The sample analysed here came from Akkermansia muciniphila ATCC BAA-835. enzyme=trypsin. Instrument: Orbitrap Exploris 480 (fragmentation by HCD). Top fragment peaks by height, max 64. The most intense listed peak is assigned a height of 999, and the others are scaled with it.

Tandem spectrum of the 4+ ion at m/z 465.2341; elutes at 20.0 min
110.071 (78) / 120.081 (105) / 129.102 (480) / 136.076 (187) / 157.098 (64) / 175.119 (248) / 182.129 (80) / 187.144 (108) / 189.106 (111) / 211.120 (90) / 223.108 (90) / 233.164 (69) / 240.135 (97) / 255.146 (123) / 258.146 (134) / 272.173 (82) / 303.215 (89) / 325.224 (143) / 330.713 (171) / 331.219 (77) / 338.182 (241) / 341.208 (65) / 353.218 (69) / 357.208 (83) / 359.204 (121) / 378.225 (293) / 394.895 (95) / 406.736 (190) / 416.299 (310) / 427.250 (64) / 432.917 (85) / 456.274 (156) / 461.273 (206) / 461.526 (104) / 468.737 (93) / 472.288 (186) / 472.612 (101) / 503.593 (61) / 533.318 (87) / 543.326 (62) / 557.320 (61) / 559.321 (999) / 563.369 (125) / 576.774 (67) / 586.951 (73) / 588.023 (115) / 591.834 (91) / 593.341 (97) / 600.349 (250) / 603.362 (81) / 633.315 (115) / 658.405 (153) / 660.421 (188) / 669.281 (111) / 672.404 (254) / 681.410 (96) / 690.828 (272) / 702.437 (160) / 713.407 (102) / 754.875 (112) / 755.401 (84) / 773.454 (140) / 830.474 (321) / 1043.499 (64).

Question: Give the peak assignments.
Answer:
175.119: y1
338.182: y2
468.737: y7²⁺
576.774: y9²⁺
633.315: y10²⁺
690.828: y11²⁺
754.875: y12²⁺
586.951: y14³⁺
136.076: Y immonium

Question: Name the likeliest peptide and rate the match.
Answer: VSYKDLTDAQQRDYR
Certainty: 99%
Alternative assignments: none

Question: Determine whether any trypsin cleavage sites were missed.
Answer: 2 missed: after K4 and R12.

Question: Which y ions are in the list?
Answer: y1, y2, y7, y9, y10, y11, y12 and y14.

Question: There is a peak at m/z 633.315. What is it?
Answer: m/z 633.315 = y10²⁺; the last 10 residues (LTDAQQRDYR), charge 2+.